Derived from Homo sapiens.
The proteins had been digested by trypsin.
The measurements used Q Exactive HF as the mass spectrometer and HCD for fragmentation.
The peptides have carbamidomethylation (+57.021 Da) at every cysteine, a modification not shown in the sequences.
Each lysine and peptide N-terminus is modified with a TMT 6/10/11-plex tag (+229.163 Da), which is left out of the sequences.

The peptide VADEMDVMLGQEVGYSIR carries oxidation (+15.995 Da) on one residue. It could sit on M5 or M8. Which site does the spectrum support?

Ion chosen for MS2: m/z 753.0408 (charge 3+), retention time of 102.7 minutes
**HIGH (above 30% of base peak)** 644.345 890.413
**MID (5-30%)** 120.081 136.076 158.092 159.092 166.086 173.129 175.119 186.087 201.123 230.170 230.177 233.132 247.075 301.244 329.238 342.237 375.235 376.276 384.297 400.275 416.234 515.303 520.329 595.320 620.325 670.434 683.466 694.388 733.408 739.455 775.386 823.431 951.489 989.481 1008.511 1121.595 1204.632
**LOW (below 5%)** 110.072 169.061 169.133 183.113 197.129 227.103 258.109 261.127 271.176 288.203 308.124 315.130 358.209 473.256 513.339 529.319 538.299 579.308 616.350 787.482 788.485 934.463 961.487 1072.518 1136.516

The location is M8: VADEMDVM[Oxidation]LGQEVGYSIR. The observation of b5 at 775.386, b6 at 890.413 and b7 at 989.481 is consistent with M8 and inconsistent with M5.

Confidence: confident, 99%
Assigned peaks: 136.076 = imm(Y) | 158.092 = y1-NH3 | 173.129 = SI-CO internal | 175.119 = y1 | 183.113 = SI-H2O internal | 186.087 = GQ internal | 201.123 = SI internal | 230.170 = cleaved tag | 233.132 = M[Oxidation]L-CO internal | 247.075 = MD internal | 258.109 = QE internal | 261.127 = M[Oxidation]L internal | 271.176 = y2-NH3 | 288.203 = y2 | 301.244 = a1 | 308.124 = GYS internal | 315.130 = GQE internal | 329.238 = b1 | 358.209 = y3-NH3 | 375.235 = y3 | 400.275 = b2 | 515.303 = b3 | 538.299 = y4 | 595.320 = y5 | 616.350 = a4 | 644.345 = b4 | 694.388 = y6 | 775.386 = b5 | 823.431 = y7 | 890.413 = b6 | 934.463 = y8-NH3 | 951.489 = y8 | 961.487 = a7 | 989.481 = b7 | 1008.511 = y9 | 1072.518 = b8-CH4SO | 1121.595 = y10 | 1136.516 = b8 | 1204.632 = y11-CH4SO